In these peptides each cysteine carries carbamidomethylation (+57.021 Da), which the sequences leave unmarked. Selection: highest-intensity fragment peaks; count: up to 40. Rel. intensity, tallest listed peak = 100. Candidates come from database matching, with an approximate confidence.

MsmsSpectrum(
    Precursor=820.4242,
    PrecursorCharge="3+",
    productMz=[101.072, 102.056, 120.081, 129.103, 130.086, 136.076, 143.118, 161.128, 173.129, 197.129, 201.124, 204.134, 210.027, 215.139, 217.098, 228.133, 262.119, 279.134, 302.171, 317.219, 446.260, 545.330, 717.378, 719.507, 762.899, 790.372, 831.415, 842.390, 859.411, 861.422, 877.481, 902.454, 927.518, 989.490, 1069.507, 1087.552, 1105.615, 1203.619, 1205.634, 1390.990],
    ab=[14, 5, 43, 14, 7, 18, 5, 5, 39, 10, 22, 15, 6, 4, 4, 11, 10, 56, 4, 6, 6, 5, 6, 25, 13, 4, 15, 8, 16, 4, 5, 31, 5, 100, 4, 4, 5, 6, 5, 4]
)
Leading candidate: TVTNTENVVQVATISANGDVELGK (prob. 99%)
Modifications: none | Chemical formula: C103H175N29O40 | Error: -1.8 ppm | Cleavages seen: 12 of 23 | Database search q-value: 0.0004 | From protein: Chaperonin HSP60, mitochondrial (HSP60, Q37683) | Location: 144-167 | Organism: Trypanosoma brucei
Peak identities: 989.490 -> y(10), 173.129 -> a(2), 902.454 -> y(9), 201.124 -> b(2), 859.411 -> b(8), 831.415 -> y(8), 204.134 -> y(2), 129.103 -> y(1)-H2O, 101.072 -> Q immonium, 228.133 -> internal-VQ, 197.129 -> internal-TI-H2O, 842.390 -> b(8)-NH3, 130.086 -> y(1)-NH3, 446.260 -> y(4), 317.219 -> y(3), 1203.619 -> y(12), 717.378 -> y(7), 102.056 -> E immonium, 545.330 -> y(5), 215.139 -> internal-TI, 1069.507 -> b(10)-NH3, 302.171 -> b(3)

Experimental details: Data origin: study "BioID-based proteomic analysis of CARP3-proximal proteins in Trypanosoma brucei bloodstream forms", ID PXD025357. The sample was sourced from Trypanosoma brucei. The protease used was trypsin. The instrument was Q Exactive. Peaks come from MaxQuant's processed lists, in which most multiply charged fragments are given as 1+.